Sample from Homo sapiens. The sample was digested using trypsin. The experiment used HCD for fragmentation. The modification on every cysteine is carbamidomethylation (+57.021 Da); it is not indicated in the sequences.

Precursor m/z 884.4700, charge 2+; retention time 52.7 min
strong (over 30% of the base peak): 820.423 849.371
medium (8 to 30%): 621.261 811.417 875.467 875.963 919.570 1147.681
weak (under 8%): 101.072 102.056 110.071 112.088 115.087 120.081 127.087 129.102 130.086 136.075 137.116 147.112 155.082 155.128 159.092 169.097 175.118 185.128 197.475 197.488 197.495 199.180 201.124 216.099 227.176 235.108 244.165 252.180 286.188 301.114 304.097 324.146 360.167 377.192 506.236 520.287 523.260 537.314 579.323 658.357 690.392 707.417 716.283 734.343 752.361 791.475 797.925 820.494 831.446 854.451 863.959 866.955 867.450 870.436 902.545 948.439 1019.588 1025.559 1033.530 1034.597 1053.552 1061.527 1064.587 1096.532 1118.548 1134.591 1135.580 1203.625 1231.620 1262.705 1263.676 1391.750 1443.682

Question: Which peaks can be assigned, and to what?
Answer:
- imm. E, 102.056
- imm. R-NH3, 112.088
- imm. F, 120.081
- y1-H2O, 129.102
- y1-NH3, 130.086
- imm. Y, 136.075
- y1, 147.112
- internal LS, 201.124
- internal SF, 235.108
- y2-NH3, 286.188
- b3-NH3, 360.167
- b3, 377.192
- b4, 506.236
- y4-NH3, 520.287
- y4, 537.314
- b5, 621.261
- y6-NH3, 690.392
- y6, 707.417
- b6, 734.343
- b14 2+, 811.417
- y7, 820.494
- b7, 849.371
- prec-H2O 2+, 875.467
- prec-NH3 2+, 875.963
- y8-NH3, 902.545
- y8, 919.570
- b8, 948.439
- a9, 1033.530
- y9, 1034.597
- b9, 1061.527
- b10, 1118.548
- y10, 1147.681
- a11, 1203.625
- b11, 1231.620
- y11, 1262.705
- y12, 1391.750

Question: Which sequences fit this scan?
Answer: YGREDLDVLGLSFRK
Confidence: very strong, 99%
Lower-ranked matches: none found

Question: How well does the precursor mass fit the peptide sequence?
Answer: Error -3.4 ppm vs. calculated m/z 884.4730.